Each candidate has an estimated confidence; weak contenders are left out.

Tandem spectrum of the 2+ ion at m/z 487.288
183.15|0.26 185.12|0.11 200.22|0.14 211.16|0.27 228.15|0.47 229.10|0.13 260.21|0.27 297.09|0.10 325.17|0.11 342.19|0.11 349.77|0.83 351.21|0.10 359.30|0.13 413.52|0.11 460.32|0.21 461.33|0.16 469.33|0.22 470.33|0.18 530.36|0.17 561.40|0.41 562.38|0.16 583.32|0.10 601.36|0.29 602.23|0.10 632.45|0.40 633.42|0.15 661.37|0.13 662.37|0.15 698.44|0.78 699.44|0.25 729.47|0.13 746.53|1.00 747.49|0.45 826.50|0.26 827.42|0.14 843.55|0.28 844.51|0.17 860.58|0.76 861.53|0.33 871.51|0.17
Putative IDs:
- LNNATTVLK (firm)
Modifications: none
Formula: C42H76N12O14
Monoisotopic mass: 972.5604 Da
Explained intensity: 51%
Cleavages seen: 7 of 8
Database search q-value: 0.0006
Precursor neutral mass: 972.561 Da
Order taken from the database: L8-K9
Peaks accounted for: 260.21 y2; 359.30 y3; 460.32 y4; 561.40 y5; 632.45 y6; 746.53 y7; 860.58 y8; 228.15 b2; 342.19 b3; 729.47 y7-NH3; 211.16 b2-NH3; 325.17 b3-NH3; 200.22 a2; 562.38 y5 M+1; 633.42 y6 M+1; 747.49 y7 M+1; 861.53 y8 M+1

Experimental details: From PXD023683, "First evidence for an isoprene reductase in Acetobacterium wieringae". Conditions of this sample: organism: enrichment culture (Acetobacterium wieringae and Comamonas sp.); material: cells; medium: H2/bicarbonate minimal medium; treatment: no isoprene; time: 10 days. Proteins were subjected to digestion with trypsin. Data were collected with HCD fragmentation on Orbitrap Fusion Lumos. MS2 resolution: low (0.5 m/z tolerance).